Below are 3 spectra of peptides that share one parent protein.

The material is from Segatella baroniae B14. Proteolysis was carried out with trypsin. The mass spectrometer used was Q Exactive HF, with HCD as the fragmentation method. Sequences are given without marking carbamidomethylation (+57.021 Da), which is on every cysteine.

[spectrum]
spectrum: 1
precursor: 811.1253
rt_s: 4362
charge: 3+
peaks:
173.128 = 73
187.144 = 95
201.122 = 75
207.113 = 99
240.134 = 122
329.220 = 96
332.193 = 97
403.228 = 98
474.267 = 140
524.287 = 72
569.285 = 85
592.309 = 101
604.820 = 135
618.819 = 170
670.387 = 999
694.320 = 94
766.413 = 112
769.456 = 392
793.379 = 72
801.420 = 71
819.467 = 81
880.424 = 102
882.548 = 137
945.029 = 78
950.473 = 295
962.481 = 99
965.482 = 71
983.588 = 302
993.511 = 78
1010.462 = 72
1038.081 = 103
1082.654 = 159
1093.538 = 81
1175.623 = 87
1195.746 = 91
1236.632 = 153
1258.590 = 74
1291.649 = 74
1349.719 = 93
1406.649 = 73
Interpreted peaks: 332.193 is y3+ | 403.228 is y4+ | 474.267 is y5+ | 670.387 is y7+ | 769.456 is y8+ | 882.548 is y9+ | 983.588 is y10+ | 1082.654 is y11+ | 1195.746 is y12+ | 945.029 is y19++ | 1038.081 is y21++ | 201.122 is b2+ | 569.285 is b12++ | 1236.632 is b13+ | 618.819 is b13++ | 1349.719 is b14+ | 240.134 is b3-H2O+ | 766.413 is b16-H2O++ | 173.128 is a2+
Proposed sequence: LSGVSVAQSGHNVLVTIVPVAANAK [confident]

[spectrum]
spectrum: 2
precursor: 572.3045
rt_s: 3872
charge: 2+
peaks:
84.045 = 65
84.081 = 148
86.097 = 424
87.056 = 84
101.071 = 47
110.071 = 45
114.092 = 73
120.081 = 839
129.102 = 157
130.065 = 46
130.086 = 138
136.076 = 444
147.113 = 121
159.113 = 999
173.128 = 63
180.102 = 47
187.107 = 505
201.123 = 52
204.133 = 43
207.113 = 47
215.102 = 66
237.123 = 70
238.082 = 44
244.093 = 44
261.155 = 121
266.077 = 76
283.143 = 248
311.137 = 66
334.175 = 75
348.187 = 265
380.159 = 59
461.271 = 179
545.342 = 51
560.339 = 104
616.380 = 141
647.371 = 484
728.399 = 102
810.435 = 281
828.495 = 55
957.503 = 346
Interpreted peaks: 147.113 is y1+ | 204.133 is y2+ | 261.155 is y3+ | 348.187 is y4+ | 461.271 is y5+ | 560.339 is y6+ | 647.371 is y7+ | 810.435 is y8+ | 957.503 is y9+ | 187.107 is b2+ | 334.175 is b3+ | 129.102 is y1-H2O+ | 130.086 is y1-NH3+ | 159.113 is a2+ | 173.128 is LS-CO internal | 201.123 is LS internal | 283.143 is FY-CO internal | 311.137 is FY internal | 84.081 is imm. K-NH3 | 86.097 is imm. L/I | 120.081 is imm. F | 136.076 is imm. Y
Proposed sequence: SVFYSVLSGGK [confident]

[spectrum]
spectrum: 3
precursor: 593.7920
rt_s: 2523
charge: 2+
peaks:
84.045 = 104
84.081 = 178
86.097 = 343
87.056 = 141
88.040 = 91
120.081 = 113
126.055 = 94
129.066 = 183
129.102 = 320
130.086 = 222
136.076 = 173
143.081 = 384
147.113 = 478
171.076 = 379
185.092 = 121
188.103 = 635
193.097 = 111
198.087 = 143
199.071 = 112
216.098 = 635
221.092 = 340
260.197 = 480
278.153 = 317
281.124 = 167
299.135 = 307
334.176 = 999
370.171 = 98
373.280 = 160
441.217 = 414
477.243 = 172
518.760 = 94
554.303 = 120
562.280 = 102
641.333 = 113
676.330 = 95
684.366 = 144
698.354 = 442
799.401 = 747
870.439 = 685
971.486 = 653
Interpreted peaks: 147.113 is y1+ | 278.153 is y2+ | 441.217 is y3+ | 554.303 is y4+ | 641.333 is y5+ | 698.354 is y6+ | 799.401 is y7+ | 870.439 is y8+ | 971.486 is y9+ | 216.098 is b2+ | 129.102 is y1-H2O+ | 130.086 is y1-NH3+ | 477.243 is y9-H2O++ | 198.087 is b2-H2O+ | 199.071 is b2-NH3+ | 299.135 is b3-H2O+ | 370.171 is b4-H2O+ | 87.056 is a1+ | 188.103 is a2+ | 84.081 is imm. K-NH3 | 86.097 is imm. L/I | 136.076 is imm. Y
Proposed sequence: NTTATGSLYMK [confident]

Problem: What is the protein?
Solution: Outer membrane lipoprotein carrier protein LolA (PBR_1471, D8DTI7).

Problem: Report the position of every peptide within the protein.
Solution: NTTATGSLYMK (54-64), SVFYSVLSGGK (111-121), LSGVSVAQSGHNVLVTIVPVAANAK (127-151).

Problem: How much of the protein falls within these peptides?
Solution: 47/205 residues (23%).